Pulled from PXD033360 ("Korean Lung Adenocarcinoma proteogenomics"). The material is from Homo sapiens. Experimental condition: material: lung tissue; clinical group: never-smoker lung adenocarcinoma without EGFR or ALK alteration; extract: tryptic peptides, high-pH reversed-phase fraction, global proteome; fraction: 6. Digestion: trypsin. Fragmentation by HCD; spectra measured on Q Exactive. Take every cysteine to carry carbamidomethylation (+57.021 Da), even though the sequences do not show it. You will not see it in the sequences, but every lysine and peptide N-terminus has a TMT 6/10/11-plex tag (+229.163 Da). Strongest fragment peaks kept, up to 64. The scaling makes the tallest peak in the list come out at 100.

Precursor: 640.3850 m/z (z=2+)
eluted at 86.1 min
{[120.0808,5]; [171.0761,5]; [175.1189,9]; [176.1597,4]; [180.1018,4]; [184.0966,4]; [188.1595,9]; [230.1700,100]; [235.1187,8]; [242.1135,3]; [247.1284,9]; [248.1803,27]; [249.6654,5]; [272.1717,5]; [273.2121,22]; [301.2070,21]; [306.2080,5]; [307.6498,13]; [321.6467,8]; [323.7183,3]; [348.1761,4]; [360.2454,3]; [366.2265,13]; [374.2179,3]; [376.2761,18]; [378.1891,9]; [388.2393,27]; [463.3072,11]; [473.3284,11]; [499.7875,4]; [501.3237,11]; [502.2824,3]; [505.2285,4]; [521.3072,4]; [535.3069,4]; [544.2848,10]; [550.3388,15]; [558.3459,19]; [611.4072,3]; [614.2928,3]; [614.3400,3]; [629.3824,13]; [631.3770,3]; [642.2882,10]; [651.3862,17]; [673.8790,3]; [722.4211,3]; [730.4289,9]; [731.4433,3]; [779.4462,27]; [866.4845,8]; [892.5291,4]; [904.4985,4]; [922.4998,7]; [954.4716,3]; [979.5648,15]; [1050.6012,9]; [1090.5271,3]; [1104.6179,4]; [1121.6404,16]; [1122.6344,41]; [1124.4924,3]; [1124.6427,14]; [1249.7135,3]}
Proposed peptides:
#1 ASIGATSSK (99%)
Mods: only the fixed ones; Molecular formula: C49[13C]8H100N12[15N]2O18; Error: +0.4 ppm; Bonds covered: 8 of 8; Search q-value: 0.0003; Organism: Homo sapiens; Stretches of unproven order: none
Labelled peaks: 376.2761: y1; 463.3072: y2; 550.3388: y3; 651.3862: y4; 722.4211: y5; 779.4462: y6; 892.5291: y7; 979.5648: y8; 301.2070: b1; 388.2393: b2; 501.3237: b3; 558.3459: b4; 629.3824: b5; 730.4289: b6; 904.4985: b8; 273.2121: a1; 360.2454: a2; 473.3284: a3; 631.3770: precursor-H2O^2+; 230.1700: whole tag